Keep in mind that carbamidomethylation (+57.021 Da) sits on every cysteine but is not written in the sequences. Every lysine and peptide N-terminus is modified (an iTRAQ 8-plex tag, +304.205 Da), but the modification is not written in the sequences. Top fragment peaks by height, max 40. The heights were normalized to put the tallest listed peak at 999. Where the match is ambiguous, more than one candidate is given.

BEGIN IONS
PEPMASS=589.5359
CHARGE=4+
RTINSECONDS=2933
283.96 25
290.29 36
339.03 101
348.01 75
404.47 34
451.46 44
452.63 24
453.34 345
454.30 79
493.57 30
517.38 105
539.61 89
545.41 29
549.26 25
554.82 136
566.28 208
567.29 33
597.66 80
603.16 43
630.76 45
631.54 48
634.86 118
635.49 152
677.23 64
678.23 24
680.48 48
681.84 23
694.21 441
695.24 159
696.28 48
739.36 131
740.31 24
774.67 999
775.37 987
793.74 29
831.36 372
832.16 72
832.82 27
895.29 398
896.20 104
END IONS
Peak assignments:
* 290.29 = y2 +DR
* 453.34 = y3 +Y
* 566.28 = y4 +L
* 694.21 = y5 +Q
* 554.82 = y9++
* 635.49 = y15+++
* 681.84 = b8++
* 739.36 = b9++ +D
* 774.67 = b10++ +A
* 831.36 = b11++ +I
* 895.29 = b12++ +Q
* 549.26 = y4-NH3
* 454.30 = y3 isotope
* 567.29 = y4 isotope
* 695.24 = y5 isotope
Peptide matches:
1. FEAM[Oxidation]ERYDDAIQLYDR [99%]
Mods: oxidation on M4
Formula: C96[13C]7H155N26[15N]O34S
Calculated mass: 2354.1156 Da
Intensity explained: 60%
From protein: ER membrane protein complex subunit 2 (Emc2, B0BNG0)
Precursor neutral mass: 2354.114 Da
Order taken from the database: E2-Y7, D15-R16

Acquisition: Species of origin: Rattus rattus. Sample details: material: INS-1E insulinoma cells; strain: INS-1E. The enzyme used for digestion was trypsin. These are CID spectra acquired on LTQ Orbitrap Velos. The fragment scans are low resolution (about ±0.5 m/z).